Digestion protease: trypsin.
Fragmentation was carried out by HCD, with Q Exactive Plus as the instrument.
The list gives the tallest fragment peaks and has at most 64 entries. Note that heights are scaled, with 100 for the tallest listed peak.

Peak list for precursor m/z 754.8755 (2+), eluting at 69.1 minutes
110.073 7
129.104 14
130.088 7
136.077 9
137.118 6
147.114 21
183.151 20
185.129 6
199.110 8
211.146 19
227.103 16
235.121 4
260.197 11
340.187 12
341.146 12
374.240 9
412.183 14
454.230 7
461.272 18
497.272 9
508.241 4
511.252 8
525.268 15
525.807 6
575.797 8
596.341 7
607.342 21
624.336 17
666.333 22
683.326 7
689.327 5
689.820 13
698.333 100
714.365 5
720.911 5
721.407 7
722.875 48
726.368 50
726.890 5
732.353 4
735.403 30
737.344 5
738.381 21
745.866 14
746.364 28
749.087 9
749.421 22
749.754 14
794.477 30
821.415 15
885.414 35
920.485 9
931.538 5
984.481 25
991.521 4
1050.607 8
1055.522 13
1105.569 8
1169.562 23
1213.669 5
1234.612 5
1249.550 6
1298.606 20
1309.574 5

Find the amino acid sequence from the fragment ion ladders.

For the precursor at m/z 754.8755 in charge state 2+, the neutral mass is 1507.736 Da.

We read the y series from the C-terminus, starting from water plus a proton (19.018):
y1 147.114: +128.096 = K
y2 260.197: +113.083 = L/I
y3 374.240: +114.043 = N
y4 461.272: +87.032 = S
y6 738.381: +277.109 = a gap (could be N + Y, in either order)
y8 984.481: +246.100 = a gap (could be M(+15.99) + V, in either order)
y9 1055.522: +71.041 = A
y10 1169.562: +114.040 = N
y11 1298.606: +129.044 = E
Difference between MH+ and the last y ion: 210.14 = a gap (could be L/I + P, in either order)

The b-ion series, read from the N-terminus, with a start of 1.007 (one proton):
b2 211.146: +210.139 = a gap (could be L/I + P, in either order)
b3 340.187: +129.041 = E
b4 454.230: +114.043 = N
b5 525.268: +71.038 = A
b6 624.336: +99.068 = V
b8 885.414: +261.078 = a gap (could be M(+15.99) + N, in either order)
b? 1249.550: +364.136 = a gap of unknown composition
Last b -> MH+ - H2O (whole peptide): 241.18 = a gap (could be K + L/I, in either order)

Across the two ladders, b 624.336 to the complement of y 738.381: 147.03 = M(+15.99)
Across the two ladders, b 885.414 to the complement of y 738.381: 114.04 = N
Across the two ladders, b 885.414 to the complement of y 461.272: 163.06 = Y

From these steps alone: [210.139 Da]ENAVM(+15.99)NYSNLK. Any L could be I.

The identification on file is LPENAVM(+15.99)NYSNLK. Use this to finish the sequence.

LP weighs 210.137, for the gap of 210.139.
Whole peptide: calculated 1507.734 Da, measured 1507.736.

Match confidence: 99%
Annotation: 129.104 -> y1-H2O | 130.088 -> y1-NH3 | 136.077 -> immonium Y | 147.114 -> y1 | 183.151 -> a2 | 199.110 -> internal PE-CO | 211.146 -> b2 | 227.103 -> internal PE | 260.197 -> y2 | 340.187 -> b3 | 341.146 -> internal PEN | 374.240 -> y3 | 412.183 -> internal PENA | 454.230 -> b4 | 461.272 -> y4 | 497.272 -> a5 | 508.241 -> b5-NH3 | 511.252 -> internal PENAV | 525.268 -> b5 | 596.341 -> a6 | 624.336 -> b6 | 666.333 -> y12-CH4SO^2+ | 689.327 -> y12-H2O^2+ | 689.820 -> y12-NH3^2+ | 698.333 -> y12^2+ | 722.875 -> precursor-CH4SO^2+ | 738.381 -> y6 | 745.866 -> precursor-H2O^2+ | 746.364 -> precursor-NH3^2+ | 821.415 -> y7-CH4SO | 885.414 -> b8 | 920.485 -> y8-CH4SO | 984.481 -> y8 | 991.521 -> y9-CH4SO | 1055.522 -> y9 | 1105.569 -> y10-CH4SO | 1169.562 -> y10 | 1234.612 -> y11-CH4SO | 1249.550 -> b11 | 1298.606 -> y11